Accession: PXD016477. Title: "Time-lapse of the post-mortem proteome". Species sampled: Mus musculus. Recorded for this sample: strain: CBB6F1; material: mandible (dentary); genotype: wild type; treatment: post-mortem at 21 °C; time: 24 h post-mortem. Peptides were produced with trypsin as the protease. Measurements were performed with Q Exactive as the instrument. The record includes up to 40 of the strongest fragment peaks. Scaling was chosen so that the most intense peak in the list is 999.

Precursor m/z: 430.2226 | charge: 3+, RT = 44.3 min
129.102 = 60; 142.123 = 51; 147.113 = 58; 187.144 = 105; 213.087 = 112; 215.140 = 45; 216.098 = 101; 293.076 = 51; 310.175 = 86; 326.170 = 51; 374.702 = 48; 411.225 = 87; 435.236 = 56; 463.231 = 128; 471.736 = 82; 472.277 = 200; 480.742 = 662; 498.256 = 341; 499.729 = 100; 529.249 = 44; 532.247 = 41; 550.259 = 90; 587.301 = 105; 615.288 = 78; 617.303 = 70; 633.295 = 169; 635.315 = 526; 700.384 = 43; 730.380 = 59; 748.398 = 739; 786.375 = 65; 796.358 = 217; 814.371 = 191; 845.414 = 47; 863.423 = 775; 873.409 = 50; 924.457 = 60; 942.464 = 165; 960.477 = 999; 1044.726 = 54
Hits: {"ITNPDIHSTYK": "firm"}
Mods: none; Precursor error: +0.0 ppm; Protein match: Pigment epithelium-derived factor (Serpinf1, P97298); Protein positions: 112-122; Species: Mus musculus; Peptide ends: one end was not made by the enzyme
Fragment annotation: y1 = 147.113; y2 = 310.175; y3 = 411.225; y4 = 498.256; y5 = 635.315; y6 = 748.398; y6++ = 374.702; y7 = 863.423; y8 = 960.477; y8++ = 480.742; b2 = 215.140; y1-H2O = 129.102; y5-H2O = 617.303; y7-H2O = 845.414; y8-H2O = 942.464; y8-H2O++ = 471.736; y9-NH3++ = 529.249; a2 = 187.144; internal PD = 213.087; internal TN = 216.098; internal PDI = 326.170; internal PDIH = 463.231; internal PDIHS = 550.259